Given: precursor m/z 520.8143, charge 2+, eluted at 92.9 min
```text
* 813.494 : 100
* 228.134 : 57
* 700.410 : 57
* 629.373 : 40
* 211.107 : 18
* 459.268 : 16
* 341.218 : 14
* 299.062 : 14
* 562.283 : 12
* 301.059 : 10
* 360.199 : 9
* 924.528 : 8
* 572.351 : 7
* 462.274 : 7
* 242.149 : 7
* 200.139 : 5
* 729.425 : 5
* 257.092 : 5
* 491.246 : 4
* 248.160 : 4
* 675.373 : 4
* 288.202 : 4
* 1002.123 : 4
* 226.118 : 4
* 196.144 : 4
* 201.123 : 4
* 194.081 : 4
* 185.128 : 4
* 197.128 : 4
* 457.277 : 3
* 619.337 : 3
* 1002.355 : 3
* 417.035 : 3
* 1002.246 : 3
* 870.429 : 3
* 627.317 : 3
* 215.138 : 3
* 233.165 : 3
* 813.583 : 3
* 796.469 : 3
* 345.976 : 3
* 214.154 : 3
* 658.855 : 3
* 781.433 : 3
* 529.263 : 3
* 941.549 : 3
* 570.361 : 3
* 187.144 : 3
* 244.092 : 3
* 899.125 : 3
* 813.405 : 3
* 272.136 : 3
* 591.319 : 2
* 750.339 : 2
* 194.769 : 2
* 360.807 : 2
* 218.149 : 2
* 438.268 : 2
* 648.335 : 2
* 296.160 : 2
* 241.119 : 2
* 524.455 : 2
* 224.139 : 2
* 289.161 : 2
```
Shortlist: {"VQLAGIVANR": "99%"}
Chemical formula: C45H81N15O13; Monoisotopic mass: 1039.6138 Da; Precursor error: +0.2 ppm; Intensity explained: 67%; Bond coverage: 8 of 9
Fragment annotation:
ion	m/z
internal LA	185.128
a2	200.139
b2-17	211.107
internal QL-28	214.154
b2	228.134
internal QL	242.149
y2-17	272.136
y2	289.161
b3	341.218
y3	360.199
y4	459.268
y5	572.351
y6	629.373
y7	700.410
y8-17	796.469
y8	813.494
y9-17	924.528
y9	941.549
Further peaks fit a co-eluting peptide: NKLTIEADIANETK/3 at m/z 520.61, with y2 248.160, b4 457.277, y4 491.246, y5 562.283, b5 570.361

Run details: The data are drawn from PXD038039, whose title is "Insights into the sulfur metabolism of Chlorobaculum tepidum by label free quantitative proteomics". The sample was taken from Chlorobaculum tepidum TLS. Proteins were subjected to digestion with trypsin. MS2 fragmentation method: HCD.